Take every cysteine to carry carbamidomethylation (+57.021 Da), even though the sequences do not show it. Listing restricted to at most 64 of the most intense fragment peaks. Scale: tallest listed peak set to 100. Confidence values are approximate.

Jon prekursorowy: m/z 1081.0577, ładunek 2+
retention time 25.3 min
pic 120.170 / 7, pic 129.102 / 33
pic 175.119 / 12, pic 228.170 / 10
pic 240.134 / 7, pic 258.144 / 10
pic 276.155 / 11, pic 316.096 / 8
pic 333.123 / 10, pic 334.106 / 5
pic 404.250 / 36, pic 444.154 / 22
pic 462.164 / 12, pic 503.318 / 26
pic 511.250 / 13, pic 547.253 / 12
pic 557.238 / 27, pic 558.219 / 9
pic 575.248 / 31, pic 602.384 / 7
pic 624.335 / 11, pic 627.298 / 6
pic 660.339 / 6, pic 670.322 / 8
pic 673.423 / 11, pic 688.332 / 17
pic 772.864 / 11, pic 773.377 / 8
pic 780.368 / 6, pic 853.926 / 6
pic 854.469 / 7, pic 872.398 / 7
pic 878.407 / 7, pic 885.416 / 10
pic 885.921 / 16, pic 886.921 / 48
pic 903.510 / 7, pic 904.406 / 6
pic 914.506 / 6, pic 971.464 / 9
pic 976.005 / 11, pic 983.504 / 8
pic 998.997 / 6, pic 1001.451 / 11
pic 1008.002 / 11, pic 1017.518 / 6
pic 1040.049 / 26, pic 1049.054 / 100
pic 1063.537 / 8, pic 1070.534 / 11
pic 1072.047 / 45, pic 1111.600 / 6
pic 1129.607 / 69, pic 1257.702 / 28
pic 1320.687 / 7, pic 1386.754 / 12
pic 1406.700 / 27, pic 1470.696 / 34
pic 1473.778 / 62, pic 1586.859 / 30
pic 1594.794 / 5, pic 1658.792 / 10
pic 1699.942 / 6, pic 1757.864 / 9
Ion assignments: 276.155 y2, 404.250 y3, 503.318 y4, 602.384 y5, 673.423 y6, 903.510 y8, 1129.607 y10, 1257.702 y11, 1386.754 y12, 1473.778 y13, 1586.859 y14, 1699.942 y15, 914.506 y16^2, 334.106 b3, 462.164 b4, 575.248 b5, 688.332 b6, 904.406 b8, 780.368 b14^2, 1658.792 b15, 1757.864 b16, 1008.002 b18^2, 129.102 y1-H2O, 258.144 y2-H2O, 1111.600 y10-H2O, 316.096 b3-H2O, 444.154 b4-H2O, 511.250 b5-CH4SO, 557.238 b5-H2O, 558.219 b5-NH3, 624.335 b6-CH4SO, 670.322 b6-H2O, 1594.794 b15-CH4SO, 998.997 b18-H2O^2, 547.253 a5, 660.339 a6, 1049.054 parent-CH4SO^2, 1072.047 parent-H2O^2, 228.170 internal VK, 333.123 internal GM(+15.99)Q, 627.298 internal PETEAV
Sequence: EGM(+15.99)QLISEKPETEAVVKEK
Estimated confidence: 0.99
Elemental formula: C92H157N23O34S; Error: +1.1 ppm; Share of listed intensity explained: 71%; Backbone bonds with an ion: 14 of 18; Organism: Homo sapiens; Neutral mass: 2160.101 Da

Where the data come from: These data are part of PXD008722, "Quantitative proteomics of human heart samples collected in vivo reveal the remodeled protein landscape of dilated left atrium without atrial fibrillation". In terms of species, the sample is from Homo sapiens. Recorded for this sample: material: right atrium biopsy; clinical group: mitral valve regurgitation; fraction: 9. The protease here was trypsin. Spectra from Q Exactive, fragmentation method HCD.